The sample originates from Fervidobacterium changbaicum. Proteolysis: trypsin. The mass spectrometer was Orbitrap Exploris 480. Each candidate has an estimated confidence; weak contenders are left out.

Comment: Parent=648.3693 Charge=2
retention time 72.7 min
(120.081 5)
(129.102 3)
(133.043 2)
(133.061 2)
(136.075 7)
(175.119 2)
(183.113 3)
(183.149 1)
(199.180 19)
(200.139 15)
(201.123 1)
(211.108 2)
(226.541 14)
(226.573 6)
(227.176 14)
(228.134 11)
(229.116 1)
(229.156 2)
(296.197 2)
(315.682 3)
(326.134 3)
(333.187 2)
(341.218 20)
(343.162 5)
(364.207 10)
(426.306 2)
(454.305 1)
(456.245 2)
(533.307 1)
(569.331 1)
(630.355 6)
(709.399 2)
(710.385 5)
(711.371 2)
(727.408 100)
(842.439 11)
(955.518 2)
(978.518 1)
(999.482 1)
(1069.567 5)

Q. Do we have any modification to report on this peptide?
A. No, none to report.

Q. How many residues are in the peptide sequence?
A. A total of 12 residues.

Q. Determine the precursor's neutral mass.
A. M = (m/z − 1.00728) × 2 = 1294.724 Da.

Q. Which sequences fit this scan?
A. LLNIDPPSITGR
Probability correct: 99%
Not ruled out: nothing close

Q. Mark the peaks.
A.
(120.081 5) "unknown"
(129.102 3) "unknown"
(133.043 2) "unknown"
(133.061 2) "unknown"
(136.075 7) "unknown"
(175.119 2) "y1"
(183.113 3) "internal-SI-H2O"
(183.149 1) "unknown"
(199.180 19) "a2"
(200.139 15) "internal-LN-CO"
(201.123 1) "internal-SI"
(211.108 2) "unknown"
(226.541 14) "unknown"
(226.573 6) "unknown"
(227.176 14) "b2"
(228.134 11) "internal-LN"
(229.116 1) "internal-ID"
(229.156 2) "unknown"
(296.197 2) "unknown"
(315.682 3) "y6++"
(326.134 3) "unknown"
(333.187 2) "y3"
(341.218 20) "b3"
(343.162 5) "internal-NID"
(364.207 10) "y7++"
(426.306 2) "a4"
(454.305 1) "b4"
(456.245 2) "internal-LNID"
(533.307 1) "y5"
(569.331 1) "b5"
(630.355 6) "y6"
(709.399 2) "y7-H2O"
(710.385 5) "y7-NH3"
(711.371 2) "unknown"
(727.408 100) "y7"
(842.439 11) "y8"
(955.518 2) "y9"
(978.518 1) "unknown"
(999.482 1) "unknown"
(1069.567 5) "y10"

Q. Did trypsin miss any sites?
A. No missed sites.

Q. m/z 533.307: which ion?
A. The ion at m/z 533.307 is y5, corresponding to the last 5 residues (SITGR), charge 1+.